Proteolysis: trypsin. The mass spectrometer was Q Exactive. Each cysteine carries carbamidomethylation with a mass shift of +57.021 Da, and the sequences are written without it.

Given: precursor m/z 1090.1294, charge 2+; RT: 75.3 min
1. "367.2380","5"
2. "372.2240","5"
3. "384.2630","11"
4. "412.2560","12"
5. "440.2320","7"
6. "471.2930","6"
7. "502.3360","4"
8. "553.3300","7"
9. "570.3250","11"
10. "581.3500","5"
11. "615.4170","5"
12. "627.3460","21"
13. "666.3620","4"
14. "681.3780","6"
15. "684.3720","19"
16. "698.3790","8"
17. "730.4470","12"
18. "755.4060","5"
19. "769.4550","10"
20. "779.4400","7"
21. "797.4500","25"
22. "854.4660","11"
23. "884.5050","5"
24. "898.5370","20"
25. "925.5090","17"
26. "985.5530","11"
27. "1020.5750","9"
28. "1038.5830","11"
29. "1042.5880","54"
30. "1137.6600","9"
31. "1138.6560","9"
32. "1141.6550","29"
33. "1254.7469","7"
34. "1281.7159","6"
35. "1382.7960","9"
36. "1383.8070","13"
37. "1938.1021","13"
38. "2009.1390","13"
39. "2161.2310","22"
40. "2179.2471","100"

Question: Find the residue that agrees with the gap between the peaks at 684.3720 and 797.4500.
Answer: Subtraction gives 113.0780, which matches the residue mass of leucine or isoleucine (L/I) (113.0841).

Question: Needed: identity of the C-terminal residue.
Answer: Arginine (R)

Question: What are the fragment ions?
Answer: y4 502.34, y5 +L 615.42, y6 +D 730.45, y8 +PA 898.54, y10 +GS 1042.59, y11 +V 1141.66, y12 +L 1254.75, y14 +GA 1382.80, y19²⁺ 884.51, y21 +GL 1938.10, y22 +A 2009.14, b5 412.26, b7 +SA 570.33, b8 +G 627.35, b9 +G 684.37, b10 +I 797.45, b11 +G 854.47, b12 +A 925.51, b13 +L 1038.58, b14 +V 1137.66, b16 +GS 1281.72, y3-NH3 384.26, b9-H2O 666.36, b10-H2O 779.44, b13-H2O 1020.58, a10 769.46, parent 2179.25, b14 M+1 1138.66, y14 M+1 1383.81

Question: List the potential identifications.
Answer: AVAGLSAGGIGALVGSPADLTLIR (high, 99%)

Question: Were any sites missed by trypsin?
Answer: None were missed.

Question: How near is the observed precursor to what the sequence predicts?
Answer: The m/z calculates to 1090.1259, so the error is +3.2 ppm.

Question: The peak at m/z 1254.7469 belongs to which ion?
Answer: m/z 1254.7469 is due to y12, that is, the last 12 residues (LVGSPADLTLIR), charge 1+.